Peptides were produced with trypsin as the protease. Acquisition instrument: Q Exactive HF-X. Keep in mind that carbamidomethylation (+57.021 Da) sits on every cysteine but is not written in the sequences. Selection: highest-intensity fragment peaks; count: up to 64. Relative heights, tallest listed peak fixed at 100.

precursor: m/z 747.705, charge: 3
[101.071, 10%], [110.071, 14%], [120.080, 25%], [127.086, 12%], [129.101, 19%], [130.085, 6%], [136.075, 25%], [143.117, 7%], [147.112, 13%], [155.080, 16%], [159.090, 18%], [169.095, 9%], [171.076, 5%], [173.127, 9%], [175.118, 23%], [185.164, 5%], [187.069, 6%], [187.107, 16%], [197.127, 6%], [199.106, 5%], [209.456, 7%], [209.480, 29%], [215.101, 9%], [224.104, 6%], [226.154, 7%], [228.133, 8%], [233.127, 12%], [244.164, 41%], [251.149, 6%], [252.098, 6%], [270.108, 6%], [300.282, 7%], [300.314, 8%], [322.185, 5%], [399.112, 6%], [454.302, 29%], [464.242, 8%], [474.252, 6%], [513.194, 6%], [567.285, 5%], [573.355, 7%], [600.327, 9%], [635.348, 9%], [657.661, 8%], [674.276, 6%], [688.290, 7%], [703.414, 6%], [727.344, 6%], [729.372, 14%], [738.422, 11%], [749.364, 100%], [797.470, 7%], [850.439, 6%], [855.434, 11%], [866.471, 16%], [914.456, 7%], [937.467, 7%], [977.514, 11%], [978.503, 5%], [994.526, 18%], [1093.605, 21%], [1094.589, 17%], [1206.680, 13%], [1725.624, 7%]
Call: VDGPYGEEGMIVQQFHPLPK (prob. 0.90)
Theoretical neutral mass: 2240.0936 Da | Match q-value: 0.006 | Residues whose order the peaks leave open: V1-D2, G3-Y5, G6-M10, F15-H16, P17-L18
Explained peaks: immonium Q at 101.071, immonium H at 110.071, immonium F at 120.080, y1-H2O at 129.101, y1-NH3 at 130.085, immonium Y at 136.075, y1 at 147.112, a2 at 187.107, b2 at 215.101, y2-H2O at 226.154, y2 at 244.164, internal-DGP at 270.108, y4 at 454.302, y6 at 738.422, y15++ at 855.434, y7 at 866.471, y8-NH3 at 977.514, y8 at 994.526, y9 at 1093.605, y10 at 1206.680